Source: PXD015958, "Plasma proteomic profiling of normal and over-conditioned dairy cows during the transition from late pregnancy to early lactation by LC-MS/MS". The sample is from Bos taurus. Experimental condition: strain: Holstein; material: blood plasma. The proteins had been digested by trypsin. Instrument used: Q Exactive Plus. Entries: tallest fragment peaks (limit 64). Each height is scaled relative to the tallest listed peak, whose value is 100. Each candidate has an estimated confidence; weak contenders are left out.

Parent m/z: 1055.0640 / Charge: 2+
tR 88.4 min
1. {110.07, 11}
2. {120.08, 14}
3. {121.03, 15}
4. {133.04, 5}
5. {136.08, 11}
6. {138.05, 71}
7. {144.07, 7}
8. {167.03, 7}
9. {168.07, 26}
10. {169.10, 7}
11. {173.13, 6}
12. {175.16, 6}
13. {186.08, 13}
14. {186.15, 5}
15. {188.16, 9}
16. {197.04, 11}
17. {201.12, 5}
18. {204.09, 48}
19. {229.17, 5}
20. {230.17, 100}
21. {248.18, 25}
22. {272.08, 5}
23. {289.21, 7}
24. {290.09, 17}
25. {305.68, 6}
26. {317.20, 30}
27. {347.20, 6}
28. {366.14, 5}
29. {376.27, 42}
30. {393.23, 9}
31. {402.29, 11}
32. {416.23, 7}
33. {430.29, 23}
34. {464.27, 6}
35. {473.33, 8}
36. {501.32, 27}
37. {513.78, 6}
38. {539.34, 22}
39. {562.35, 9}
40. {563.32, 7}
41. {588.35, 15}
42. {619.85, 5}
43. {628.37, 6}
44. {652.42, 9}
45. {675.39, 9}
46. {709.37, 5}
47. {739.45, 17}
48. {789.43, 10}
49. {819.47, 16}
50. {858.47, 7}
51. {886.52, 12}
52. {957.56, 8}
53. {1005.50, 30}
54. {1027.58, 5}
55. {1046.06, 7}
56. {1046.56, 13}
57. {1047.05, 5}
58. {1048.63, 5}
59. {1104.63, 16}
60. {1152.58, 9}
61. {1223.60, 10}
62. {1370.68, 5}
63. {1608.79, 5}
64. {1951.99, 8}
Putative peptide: (tmt)-SLASSNTDFAFSLYK(tmt), probability 99%
Elemental formula: C91[13C]8H151N19[15N]2O29; Calculated monoisotopic mass: 2108.1196 Da; Bond coverage: 13 of 14; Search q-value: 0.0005; Precursor neutral mass: 2108.113 Da; Order not shown by the fragments: T7-D8
Fragment matches:
mz,ion
376.27,y(1) +K(tmt)
539.34,y(2) +Y
652.42,y(3) +L
739.45,y(4) +S
886.52,y(5) +F
957.56,y(6) +A
1104.63,y(7) +F
1608.79,y(12)
317.20,b(1) +(tmt)-S
430.29,b(2) +L
501.32,b(3) +A
588.35,b(4) +S
675.39,b(5) +S
789.43,b(6) +N
1005.50,b(8) +TD
1152.58,b(9) +F
1223.60,b(10) +A
1370.68,b(11) +F
709.37,y(10)-NH3++
289.21,a(1)
402.29,a(2)
473.33,a(3)
1046.06,prec-H2O++
1046.56,prec-NH3++
173.13,int(SL-CO)
201.12,int(SL)
120.08,immonium F
136.08,immonium Y
230.17,whole tag